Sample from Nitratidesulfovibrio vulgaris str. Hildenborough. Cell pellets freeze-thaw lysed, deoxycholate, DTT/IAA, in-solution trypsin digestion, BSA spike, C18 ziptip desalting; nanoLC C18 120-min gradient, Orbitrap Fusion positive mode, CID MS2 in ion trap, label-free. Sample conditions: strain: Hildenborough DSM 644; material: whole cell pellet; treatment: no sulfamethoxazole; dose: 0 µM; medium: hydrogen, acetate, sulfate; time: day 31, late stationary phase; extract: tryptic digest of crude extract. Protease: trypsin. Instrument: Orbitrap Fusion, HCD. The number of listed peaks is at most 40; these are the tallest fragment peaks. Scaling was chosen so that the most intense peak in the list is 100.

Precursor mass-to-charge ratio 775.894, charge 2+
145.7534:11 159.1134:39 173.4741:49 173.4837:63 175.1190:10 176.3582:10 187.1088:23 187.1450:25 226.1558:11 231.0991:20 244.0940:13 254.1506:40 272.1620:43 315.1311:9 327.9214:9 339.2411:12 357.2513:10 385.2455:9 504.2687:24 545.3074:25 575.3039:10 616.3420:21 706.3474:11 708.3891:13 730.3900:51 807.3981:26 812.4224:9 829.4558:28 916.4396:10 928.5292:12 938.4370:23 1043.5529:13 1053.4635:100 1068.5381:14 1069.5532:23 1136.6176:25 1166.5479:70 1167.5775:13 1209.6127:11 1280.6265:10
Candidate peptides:
1. IGTLLDMTMADLEK | very high
Modifications: none
Elemental formula: C66H115N15O23S2
Theoretical neutral mass: 1549.7732 Da
Intensity explained: 39%
Bonds covered: 8 of 13
Source protein: DNA-directed RNA polymerase subunit beta' (rpoC, Q727C6)
Taxon: Nitratidesulfovibrio vulgaris
Residues whose order the peaks leave open: I1-T3, D11-K14
Peak labels: 254.15 -> b3-H2O | 272.16 -> b3 | 357.25 -> a4 | 385.25 -> b4 | 504.27 -> y4 | 575.30 -> y5 | 706.35 -> y6 | 807.40 -> y7 | 938.44 -> y8 | 1053.46 -> y9 | 1166.55 -> y10